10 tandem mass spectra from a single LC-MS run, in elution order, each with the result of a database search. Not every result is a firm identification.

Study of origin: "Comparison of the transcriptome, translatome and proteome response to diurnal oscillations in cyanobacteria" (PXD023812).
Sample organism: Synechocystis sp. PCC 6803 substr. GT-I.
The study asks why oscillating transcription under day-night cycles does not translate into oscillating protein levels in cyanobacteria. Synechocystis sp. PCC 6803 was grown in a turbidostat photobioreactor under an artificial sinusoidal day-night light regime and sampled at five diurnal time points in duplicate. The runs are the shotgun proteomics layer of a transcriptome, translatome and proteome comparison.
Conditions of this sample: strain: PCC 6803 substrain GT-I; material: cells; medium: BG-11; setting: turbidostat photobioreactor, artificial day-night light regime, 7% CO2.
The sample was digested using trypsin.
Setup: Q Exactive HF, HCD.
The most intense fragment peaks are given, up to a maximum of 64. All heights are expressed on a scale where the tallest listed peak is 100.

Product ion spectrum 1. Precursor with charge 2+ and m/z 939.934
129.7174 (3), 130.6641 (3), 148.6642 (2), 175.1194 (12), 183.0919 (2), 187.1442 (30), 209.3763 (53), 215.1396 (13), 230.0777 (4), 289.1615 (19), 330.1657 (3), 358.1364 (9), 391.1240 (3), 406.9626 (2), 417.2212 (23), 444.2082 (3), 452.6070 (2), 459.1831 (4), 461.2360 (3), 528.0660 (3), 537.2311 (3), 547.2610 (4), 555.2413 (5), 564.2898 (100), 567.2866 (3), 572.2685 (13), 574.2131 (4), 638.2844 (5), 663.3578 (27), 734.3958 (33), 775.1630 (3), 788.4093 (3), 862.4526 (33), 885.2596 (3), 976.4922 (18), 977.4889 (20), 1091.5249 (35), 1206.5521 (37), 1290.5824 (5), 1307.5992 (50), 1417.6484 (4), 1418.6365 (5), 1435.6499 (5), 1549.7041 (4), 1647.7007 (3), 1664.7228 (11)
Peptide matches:
- TLN[Deamidated]NQTDN[Deamidated]NQAVFQNR - 55%
- TLN[Deamidated]NQTDNN[Deamidated]QAVFQNR - 45%
Positional isomers that this scan does not fully resolve.
Fragment ions, taking the likeliest candidate: y1 (175.1194), y2 (289.1615), y3 (417.2212), y4 (564.2898), y5 (663.3578), y6 (734.3958), y7 (862.4526), y8 (976.4922), y9 (1091.5249), y10 (1206.5521), y11 (1307.5992), y12 (1435.6499), y13 (1549.7041), y14 (1664.7228), b2 (215.1396), b3 (330.1657), b4 (444.2082), b5 (572.2685), y4-NH3 (547.2610), y11-NH3 (1290.5824), y12-H2O (1417.6484), y12-NH3 (1418.6365), y14-NH3 (1647.7007), b5-NH3 (555.2413), a2 (187.1442), int. N[Deamidated]N (230.0777), int. N[Deamidated]NQ (358.1364), int. N[Deamidated]NQT (459.1831), y8 iso1 (977.4889)

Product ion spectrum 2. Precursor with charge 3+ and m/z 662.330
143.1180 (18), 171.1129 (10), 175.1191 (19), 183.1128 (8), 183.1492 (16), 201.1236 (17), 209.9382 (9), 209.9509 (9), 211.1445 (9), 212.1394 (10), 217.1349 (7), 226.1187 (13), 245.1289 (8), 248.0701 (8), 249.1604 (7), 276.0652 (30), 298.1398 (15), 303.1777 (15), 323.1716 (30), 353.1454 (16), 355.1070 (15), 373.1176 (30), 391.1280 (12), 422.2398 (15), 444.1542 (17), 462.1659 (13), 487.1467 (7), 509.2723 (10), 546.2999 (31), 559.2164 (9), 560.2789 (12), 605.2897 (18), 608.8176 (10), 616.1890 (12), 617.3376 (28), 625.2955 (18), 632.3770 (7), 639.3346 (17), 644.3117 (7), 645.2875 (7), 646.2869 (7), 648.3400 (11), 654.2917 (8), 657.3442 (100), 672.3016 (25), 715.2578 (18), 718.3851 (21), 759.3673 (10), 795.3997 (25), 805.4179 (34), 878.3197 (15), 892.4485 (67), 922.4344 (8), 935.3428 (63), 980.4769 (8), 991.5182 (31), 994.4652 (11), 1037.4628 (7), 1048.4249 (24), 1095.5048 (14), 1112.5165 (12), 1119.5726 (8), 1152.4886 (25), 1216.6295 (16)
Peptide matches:
- ETC[Carbamidomethyl]APLPPQVSSTAGNTVR - 99%
Fragment ions: y1 (175.1191), y5 (546.2999), y6 (617.3376), y7 (718.3851), y8 (805.4179), y9 (892.4485), y10 (991.5182), y11 (1119.5726), y12 (1216.6295), y12++ (608.8176), y13++ (657.3442), b3 (391.1280), b4 (462.1659), b5 (559.2164), b6 (672.3016), b9 (994.4652), y13-H2O++ (648.3400), b3-H2O (373.1176), b4-H2O (444.1542), b6-H2O (654.2917), a6 (644.3117), int. TV-H2O (183.1128), int. PL-CO (183.1492), int. TV (201.1236), int. PL (211.1445), int. PQ (226.1187), int. PPQ (323.1716), int. PPQV (422.2398), int. PPQVS (509.2723), int. PLPPQV (632.3770)

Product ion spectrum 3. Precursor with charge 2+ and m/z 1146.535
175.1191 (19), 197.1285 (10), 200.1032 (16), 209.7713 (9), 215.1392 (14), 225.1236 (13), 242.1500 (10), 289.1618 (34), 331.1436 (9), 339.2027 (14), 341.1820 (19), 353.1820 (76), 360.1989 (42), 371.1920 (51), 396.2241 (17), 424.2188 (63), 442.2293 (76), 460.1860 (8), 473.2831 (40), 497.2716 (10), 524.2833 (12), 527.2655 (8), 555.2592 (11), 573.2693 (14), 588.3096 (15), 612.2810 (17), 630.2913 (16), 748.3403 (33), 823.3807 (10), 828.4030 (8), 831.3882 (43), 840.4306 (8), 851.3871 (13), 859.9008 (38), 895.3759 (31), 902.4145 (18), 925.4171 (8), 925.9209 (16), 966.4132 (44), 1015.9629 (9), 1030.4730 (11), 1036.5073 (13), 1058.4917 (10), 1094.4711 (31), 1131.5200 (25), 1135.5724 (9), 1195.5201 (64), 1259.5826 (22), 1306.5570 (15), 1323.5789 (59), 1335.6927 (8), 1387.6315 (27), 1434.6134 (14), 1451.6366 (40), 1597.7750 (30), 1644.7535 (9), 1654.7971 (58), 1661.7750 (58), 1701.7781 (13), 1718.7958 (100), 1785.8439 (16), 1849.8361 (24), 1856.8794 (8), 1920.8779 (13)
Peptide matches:
- EIQAMGPLQQTQAM[Oxidation]C[Carbamidomethyl]DLANR picked at isotope +1 - 99%
Fragment ions: y1 (175.1191), y2 (289.1618), y3 (360.1989), y4 (473.2831), y5 (588.3096), y6 (748.3403), y7 (895.3759), y8 (966.4132), y9 (1094.4711), y10 (1195.5201), y11 (1323.5789), y12 (1451.6366), y14 (1661.7750), y14++ (831.3882), y15 (1718.7958), y15++ (859.9008), y16 (1849.8361), y16++ (925.4171), y17 (1920.8779), b3 (371.1920), b4 (442.2293), b5 (573.2693), b6 (630.2913), b8 (840.4306), y8-CH4SO (902.4145), y9-CH4SO (1030.4730), y10-CH4SO (1131.5200), y11-CH4SO (1259.5826), y11-NH3 (1306.5570), y12-CH4SO (1387.6315), y12-NH3 (1434.6134), y14-CH4SO (1597.7750), y14-NH3 (1644.7535), y15-CH4SO (1654.7971), y15-NH3 (1701.7781), y15-NH3++ (851.3871), y16-CH4SO (1785.8439), y17-CH4SO (1856.8794), y18-H2O++ (1015.9629), b2-H2O (225.1236), b3-H2O (353.1820), b4-H2O (424.2188), b5-H2O (555.2592), b6-H2O (612.2810), a2 (215.1392), int. QA (200.1032), int. IQ (242.1500), int. QAM (331.1436), int. PLQ (339.2027), int. GPLQ (396.2241), int. C[Carbamidomethyl]DLA (460.1860), y16++ iso1 (925.9209)

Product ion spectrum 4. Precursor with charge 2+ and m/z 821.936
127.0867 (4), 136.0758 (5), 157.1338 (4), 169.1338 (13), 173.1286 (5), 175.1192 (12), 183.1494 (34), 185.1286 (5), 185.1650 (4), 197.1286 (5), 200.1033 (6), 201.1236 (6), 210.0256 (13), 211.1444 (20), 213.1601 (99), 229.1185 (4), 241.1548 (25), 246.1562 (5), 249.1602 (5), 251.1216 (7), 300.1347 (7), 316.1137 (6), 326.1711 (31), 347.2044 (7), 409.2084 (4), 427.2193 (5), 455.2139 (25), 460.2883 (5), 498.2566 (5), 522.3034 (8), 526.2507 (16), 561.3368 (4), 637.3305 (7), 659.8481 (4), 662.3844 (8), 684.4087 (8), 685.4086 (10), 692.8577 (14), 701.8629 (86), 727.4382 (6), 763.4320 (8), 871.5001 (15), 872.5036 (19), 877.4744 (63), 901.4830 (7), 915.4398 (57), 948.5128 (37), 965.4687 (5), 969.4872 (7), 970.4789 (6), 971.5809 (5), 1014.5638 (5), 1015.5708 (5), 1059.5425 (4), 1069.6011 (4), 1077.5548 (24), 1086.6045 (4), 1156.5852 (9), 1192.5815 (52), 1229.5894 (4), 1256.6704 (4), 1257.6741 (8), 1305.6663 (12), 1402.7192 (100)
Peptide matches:
- [Delta:H(2)C(2)]-TIPLDEAGGTTTLTAR - 75%
- another sequence or form - 25%
Fragment ions: y1 (175.1192), y2 (246.1562), y3 (347.2044), y4 (460.2883), y5 (561.3368), y6 (662.3844), y7 (763.4320), y9 (877.4744), y10 (948.5128), y11 (1077.5548), y12 (1192.5815), y13 (1305.6663), y14 (1402.7192), y14++ (701.8629), b2 (241.1548), y11-H2O (1059.5425), y14-H2O++ (692.8577), a2 (213.1601), int. IP-CO (183.1494), int. LD-CO (201.1236), int. IP (211.1444), int. LD (229.1185), int. DEA (316.1137), int. PLD (326.1711), int. PLDE (455.2139), int. PLDEA (526.2507)

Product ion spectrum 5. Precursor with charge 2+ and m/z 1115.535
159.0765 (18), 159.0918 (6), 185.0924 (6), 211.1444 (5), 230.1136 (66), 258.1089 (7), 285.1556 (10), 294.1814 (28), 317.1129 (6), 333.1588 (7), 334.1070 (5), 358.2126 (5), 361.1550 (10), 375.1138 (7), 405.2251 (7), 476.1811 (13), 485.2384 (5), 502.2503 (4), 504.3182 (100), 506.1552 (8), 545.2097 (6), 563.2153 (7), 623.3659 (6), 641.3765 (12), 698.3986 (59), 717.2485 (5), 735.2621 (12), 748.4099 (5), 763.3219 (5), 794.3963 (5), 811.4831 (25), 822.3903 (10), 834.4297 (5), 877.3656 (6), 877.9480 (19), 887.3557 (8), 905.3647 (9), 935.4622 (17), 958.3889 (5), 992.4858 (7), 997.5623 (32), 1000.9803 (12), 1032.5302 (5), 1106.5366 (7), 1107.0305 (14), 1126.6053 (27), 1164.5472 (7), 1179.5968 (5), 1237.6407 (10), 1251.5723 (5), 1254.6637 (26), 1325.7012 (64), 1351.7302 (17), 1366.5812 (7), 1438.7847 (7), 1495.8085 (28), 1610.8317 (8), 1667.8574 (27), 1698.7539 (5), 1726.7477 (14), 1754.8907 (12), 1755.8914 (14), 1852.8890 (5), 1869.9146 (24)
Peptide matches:
- TGAMN[Deamidated]SGDGIAQEWIGHPIFK - 99%
Fragment ions: y2 (294.1814), y4 (504.3182), y5 (641.3765), y6 (698.3986), y7 (811.4831), y8 (997.5623), y9 (1126.6053), y10 (1254.6637), y11 (1325.7012), y12 (1438.7847), y13 (1495.8085), y13++ (748.4099), y14 (1610.8317), y15 (1667.8574), y15++ (834.4297), y16 (1754.8907), y16++ (877.9480), y17 (1869.9146), y17++ (935.4622), y18++ (1000.9803), b2 (159.0765), b3 (230.1136), b4 (361.1550), b5 (476.1811), b6 (563.2153), b8 (735.2621), b10 (905.3647), b17 (1726.7477), y10-NH3 (1237.6407), y17-NH3 (1852.8890), b8-H2O (717.2485), b10-H2O (887.3557), b11-H2O (958.3889), a4 (333.1588), a17 (1698.7539), p-H2O++ (1106.5366), p-NH3++ (1107.0305), int. PI (211.1444), int. QE (258.1089), int. MN[Deamidated]S (334.1070), int. PIF (358.2126), int. N[Deamidated]SGD (375.1138), int. IGHP (405.2251), immonium W (159.0918), y16 iso1 (1755.8914)

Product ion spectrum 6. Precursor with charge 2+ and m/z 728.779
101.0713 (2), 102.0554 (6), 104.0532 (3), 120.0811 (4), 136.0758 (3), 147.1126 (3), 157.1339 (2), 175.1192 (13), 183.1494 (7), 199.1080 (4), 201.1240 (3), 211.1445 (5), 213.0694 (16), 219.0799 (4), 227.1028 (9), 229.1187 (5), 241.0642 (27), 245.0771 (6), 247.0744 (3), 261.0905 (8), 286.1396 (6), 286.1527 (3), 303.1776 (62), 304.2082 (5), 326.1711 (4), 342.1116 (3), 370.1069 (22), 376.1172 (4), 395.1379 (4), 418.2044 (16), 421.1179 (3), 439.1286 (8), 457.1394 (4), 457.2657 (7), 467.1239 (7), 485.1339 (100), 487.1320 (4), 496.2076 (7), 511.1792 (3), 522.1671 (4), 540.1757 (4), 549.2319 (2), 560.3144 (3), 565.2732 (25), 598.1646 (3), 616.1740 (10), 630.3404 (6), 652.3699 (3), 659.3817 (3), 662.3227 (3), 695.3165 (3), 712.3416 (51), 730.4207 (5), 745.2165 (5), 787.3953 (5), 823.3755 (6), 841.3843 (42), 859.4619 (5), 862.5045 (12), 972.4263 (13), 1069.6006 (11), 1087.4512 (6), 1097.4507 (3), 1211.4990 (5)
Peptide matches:
- C[Pyro-carbamidomethyl]PEDMEFFDQR - 75%
- another sequence or form - 25%
Fragment ions: y1 (175.1192), y2 (303.1776), y3 (418.2044), y4 (565.2732), y5 (712.3416), y6 (841.3843), y7 (972.4263), y8 (1087.4512), b2 (241.0642), b3 (370.1069), b4 (485.1339), b5 (616.1740), b6 (745.2165), y2-NH3 (286.1527), y5-NH3 (695.3165), y6-H2O (823.3755), b4-H2O (467.1239), b5-H2O (598.1646), a2 (213.0694), a3 (342.1116), a4 (457.1394), int. PE-CO (199.1080), int. DM-CO (219.0799), int. PE (227.1028), int. ED (245.0771), int. DM (247.0744), int. ME (261.0905), int. EDM (376.1172), immonium Q (101.0713), immonium E (102.0554), immonium M (104.0532), immonium F (120.0811)

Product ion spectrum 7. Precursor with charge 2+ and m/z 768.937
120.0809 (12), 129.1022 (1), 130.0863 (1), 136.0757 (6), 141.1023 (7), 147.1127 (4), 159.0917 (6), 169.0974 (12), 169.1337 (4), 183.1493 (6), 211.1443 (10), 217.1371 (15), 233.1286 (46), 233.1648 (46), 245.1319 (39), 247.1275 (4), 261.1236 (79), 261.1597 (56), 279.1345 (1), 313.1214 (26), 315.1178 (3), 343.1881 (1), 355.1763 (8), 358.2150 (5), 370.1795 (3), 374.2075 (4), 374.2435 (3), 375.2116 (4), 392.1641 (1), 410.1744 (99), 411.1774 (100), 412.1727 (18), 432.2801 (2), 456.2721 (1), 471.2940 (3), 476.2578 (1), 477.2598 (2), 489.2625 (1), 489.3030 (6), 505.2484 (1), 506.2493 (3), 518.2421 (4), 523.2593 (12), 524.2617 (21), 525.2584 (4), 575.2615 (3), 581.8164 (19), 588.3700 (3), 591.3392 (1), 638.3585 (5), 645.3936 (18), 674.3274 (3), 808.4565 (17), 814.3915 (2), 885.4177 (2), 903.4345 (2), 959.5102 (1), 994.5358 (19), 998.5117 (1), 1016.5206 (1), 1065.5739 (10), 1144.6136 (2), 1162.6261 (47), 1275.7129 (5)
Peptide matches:
- FLLPAWYGVGTALK picked at isotope +1 - 99%
Fragment ions: y1 (147.1127), y4 (432.2801), y5 (489.3030), y6 (588.3700), y7 (645.3936), y8 (808.4565), y9 (994.5358), y10 (1065.5739), y11 (1162.6261), y11++ (581.8164), y12 (1275.7129), y12++ (638.3585), b2 (261.1597), b3 (374.2435), b4 (471.2940), y1-H2O (129.1022), y1-NH3 (130.0863), y9-NH3++ (489.2625), y11-H2O (1144.6136), a2 (233.1648), int. PAW (355.1763), int. PAWY (518.2421), int. PAWYG (575.2615), int. PAWYGV (674.3274), immonium F (120.0809), immonium Y (136.0757), immonium W (159.0917)

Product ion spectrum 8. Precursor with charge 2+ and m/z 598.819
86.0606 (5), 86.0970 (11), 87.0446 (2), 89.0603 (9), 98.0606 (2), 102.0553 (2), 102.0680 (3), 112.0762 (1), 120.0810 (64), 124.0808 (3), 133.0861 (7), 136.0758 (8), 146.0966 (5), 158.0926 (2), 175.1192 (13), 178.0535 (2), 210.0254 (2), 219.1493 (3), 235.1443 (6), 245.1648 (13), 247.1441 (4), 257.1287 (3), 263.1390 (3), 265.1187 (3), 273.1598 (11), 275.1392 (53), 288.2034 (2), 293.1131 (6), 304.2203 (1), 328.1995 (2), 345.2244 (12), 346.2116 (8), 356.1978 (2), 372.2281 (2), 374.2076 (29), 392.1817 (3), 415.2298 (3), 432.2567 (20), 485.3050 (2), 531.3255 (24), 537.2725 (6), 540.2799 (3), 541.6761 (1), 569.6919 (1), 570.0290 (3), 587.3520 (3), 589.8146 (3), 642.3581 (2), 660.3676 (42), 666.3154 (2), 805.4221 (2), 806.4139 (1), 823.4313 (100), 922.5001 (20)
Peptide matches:
- [Formyl]-VFVYEVSGLR - 85%
- another sequence or form - 15%
Fragment ions: y1 (175.1192), y2 (288.2034), y3 (345.2244), y4 (432.2567), y5 (531.3255), y6 (660.3676), y7 (823.4313), y8 (922.5001), b2 (275.1392), b3 (374.2076), b4 (537.2725), b5 (666.3154), y1-NH3 (158.0926), y3-NH3 (328.1995), y4-NH3 (415.2298), y6-H2O (642.3581), y7-H2O (805.4221), b2-H2O (257.1287), b3-H2O (356.1978), a2 (247.1441), a3 (346.2116), p-H2O++ (589.8146), int. VY-CO (235.1443), int. VY (263.1390), int. YE-CO (265.1187), int. YE (293.1131), int. VYE (392.1817), immonium L/I (86.0970), immonium E (102.0553), immonium F (120.0810), immonium Y (136.0758)

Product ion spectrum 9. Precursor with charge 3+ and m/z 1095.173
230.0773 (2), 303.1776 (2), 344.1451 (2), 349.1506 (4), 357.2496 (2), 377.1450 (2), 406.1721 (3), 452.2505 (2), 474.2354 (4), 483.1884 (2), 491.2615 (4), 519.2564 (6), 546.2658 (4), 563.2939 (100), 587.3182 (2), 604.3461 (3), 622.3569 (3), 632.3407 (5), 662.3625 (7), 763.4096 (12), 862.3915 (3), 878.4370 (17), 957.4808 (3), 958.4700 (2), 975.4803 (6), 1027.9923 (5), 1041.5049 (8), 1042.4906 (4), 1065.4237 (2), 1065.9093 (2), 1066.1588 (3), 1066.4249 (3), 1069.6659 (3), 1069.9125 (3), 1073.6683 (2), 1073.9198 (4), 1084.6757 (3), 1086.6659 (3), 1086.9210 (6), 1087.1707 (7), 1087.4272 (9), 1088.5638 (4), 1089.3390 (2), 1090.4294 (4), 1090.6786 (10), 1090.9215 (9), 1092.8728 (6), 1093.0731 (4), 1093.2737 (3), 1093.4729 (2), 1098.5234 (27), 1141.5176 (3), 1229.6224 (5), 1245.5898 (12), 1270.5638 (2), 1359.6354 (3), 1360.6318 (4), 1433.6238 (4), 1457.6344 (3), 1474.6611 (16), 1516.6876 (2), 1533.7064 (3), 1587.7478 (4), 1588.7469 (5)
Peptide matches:
- GYQGLIDDLLNSDEYLNN[Deamidated]FGYDTVPYQR - 55%
- GYQGLIDDLLNSDEYLN[Deamidated]NFGYDTVPYQR - 45%
Positional isomers that this scan does not fully resolve.
Fragment ions, taking the likeliest candidate: y2 (303.1776), y4 (563.2939), y5 (662.3625), y6 (763.4096), y7 (878.4370), y8 (1041.5049), y9 (1098.5234), y10 (1245.5898), y12 (1474.6611), y13 (1587.7478), b3 (349.1506), b4 (406.1721), b5 (519.2564), b6 (632.3407), b8 (862.3915), b9 (975.4803), b10 (1088.5638), b14 (1533.7064), y4-NH3 (546.2658), y12-NH3 (1457.6344), b14-NH3 (1516.6876), a5 (491.2615), a6 (604.3461), int. NN[Deamidated] (230.0773), int. IDD (344.1451), int. NN[Deamidated]F (377.1450), int. N[Deamidated]FGY (483.1884), y13 iso1 (1588.7469)

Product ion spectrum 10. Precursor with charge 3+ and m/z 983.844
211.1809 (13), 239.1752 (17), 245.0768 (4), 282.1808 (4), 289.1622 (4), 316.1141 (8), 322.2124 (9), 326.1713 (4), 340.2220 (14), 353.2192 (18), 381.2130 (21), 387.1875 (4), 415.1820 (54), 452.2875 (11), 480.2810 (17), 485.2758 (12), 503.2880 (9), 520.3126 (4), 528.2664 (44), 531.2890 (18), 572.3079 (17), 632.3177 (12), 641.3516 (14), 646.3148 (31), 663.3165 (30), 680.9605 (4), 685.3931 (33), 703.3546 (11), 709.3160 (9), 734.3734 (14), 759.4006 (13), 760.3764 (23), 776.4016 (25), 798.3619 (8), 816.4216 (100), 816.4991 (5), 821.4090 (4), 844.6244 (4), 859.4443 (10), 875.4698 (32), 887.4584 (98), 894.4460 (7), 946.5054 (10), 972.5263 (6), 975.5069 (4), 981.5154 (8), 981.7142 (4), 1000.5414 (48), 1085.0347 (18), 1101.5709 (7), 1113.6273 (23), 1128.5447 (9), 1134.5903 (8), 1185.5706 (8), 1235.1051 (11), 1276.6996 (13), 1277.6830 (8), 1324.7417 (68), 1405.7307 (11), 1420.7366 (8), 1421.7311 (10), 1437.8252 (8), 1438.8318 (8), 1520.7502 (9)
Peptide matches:
- LGANEAPPAIMSVYLGTQLEEVFEQIK picked at isotope +2 - 45%
- another sequence or form - 55%
Fragment ions: y9 (1134.5903), y12 (1420.7366), b9 (821.4090), y12 iso1 (1421.7311)